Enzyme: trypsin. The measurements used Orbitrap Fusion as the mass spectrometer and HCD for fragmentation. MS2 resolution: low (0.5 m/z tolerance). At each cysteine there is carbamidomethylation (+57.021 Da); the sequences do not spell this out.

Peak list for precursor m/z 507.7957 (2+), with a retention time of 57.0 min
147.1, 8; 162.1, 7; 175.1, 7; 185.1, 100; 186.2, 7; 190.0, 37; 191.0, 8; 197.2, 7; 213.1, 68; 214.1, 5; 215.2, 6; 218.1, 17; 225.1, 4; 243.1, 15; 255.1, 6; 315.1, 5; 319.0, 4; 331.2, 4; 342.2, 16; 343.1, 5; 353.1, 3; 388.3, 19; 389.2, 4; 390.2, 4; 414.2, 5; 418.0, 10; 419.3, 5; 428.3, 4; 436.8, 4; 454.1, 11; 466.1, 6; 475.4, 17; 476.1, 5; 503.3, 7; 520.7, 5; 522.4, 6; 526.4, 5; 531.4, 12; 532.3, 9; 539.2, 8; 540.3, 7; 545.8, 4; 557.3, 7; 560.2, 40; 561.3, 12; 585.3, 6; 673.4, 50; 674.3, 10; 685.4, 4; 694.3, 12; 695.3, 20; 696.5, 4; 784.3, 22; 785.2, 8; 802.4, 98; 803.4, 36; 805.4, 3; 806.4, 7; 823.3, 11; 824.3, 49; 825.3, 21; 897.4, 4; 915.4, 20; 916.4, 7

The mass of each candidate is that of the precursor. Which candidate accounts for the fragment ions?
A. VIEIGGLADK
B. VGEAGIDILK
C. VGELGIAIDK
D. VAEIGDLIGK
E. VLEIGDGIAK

E, that is, VLEIGDGIAK.

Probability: 0.99
Peak identities:
147.1  y(1)
185.1  a(2)
213.1  b(2)
218.1  y(2)
243.1  y(5)-H2O 2+
331.2  y(3)
342.2  b(3)
388.3  y(4)
389.2  y(4) M+1
503.3  y(5)
560.2  y(6)
561.3  y(6) M+1
673.4  y(7)
674.3  y(7) M+1
784.3  y(8)-H2O
785.2  y(8)-H2O M+1
802.4  y(8)
803.4  y(8) M+1
897.4  y(9)-H2O
915.4  y(9)
916.4  y(9) M+1